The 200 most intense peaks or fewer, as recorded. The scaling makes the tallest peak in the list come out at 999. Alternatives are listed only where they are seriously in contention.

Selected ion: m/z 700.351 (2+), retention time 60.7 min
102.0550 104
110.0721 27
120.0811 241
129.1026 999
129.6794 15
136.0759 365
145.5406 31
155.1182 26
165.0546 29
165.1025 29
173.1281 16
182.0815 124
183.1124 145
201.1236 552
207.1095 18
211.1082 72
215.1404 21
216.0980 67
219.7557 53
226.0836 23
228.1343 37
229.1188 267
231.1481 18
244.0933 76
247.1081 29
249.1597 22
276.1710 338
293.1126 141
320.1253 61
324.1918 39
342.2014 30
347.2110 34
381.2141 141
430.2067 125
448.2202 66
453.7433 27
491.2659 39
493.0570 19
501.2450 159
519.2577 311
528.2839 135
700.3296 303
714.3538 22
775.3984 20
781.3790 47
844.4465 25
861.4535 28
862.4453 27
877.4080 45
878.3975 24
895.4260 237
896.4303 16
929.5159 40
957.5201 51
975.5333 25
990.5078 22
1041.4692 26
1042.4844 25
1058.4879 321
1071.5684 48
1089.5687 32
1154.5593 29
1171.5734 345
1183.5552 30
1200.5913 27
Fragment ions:
ion	m/z
a2	201.1236
imm(Y)	136.0759
y9	1171.5734
y8	1058.4879
b2	229.1188
y7	895.4260
y2-H2O	293.1126
y1	182.0815
a1	102.0550
int. NE	244.0933
b2-H2O	211.1082
int. NE-CO	216.0980
y7 2+	448.2202
b8-H2O	957.5201
b9-H2O	1071.5684
y6	781.3790
y7-H2O	877.4080
b3-H2O	324.1918
int. LN	228.1343
b9	1089.5687
b3	342.2014
y9-NH3	1154.5593
b7	862.4453
b10-H2O	1200.5913
y8-NH3	1041.4692
b8	975.5333
y7-NH3	878.3975
int. NE-H2O	226.0836
b6	775.3984
y7 iso1	896.4303
Top hit: EVLYNRSLNEY (90%)
Modifications: none
Formula: C62H94N16O21
Share of listed intensity explained: 48%
Cleavages seen: 9 of 10
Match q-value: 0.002
From protein: Structural maintenance of chromosomes protein 6 (SMC6, Q96SB8)
Residues: 364-374
Taxon: Homo sapiens
Observed mass: 1398.687 Da
Order taken from the database: E1-V2

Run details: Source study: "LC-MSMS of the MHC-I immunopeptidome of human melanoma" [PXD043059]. Organism(s): Homo sapiens. The sample: extract: MHC class I immunoprecipitated peptides. Peptides analyzed as is, no protease digest. Analysis was carried out on orbitrap.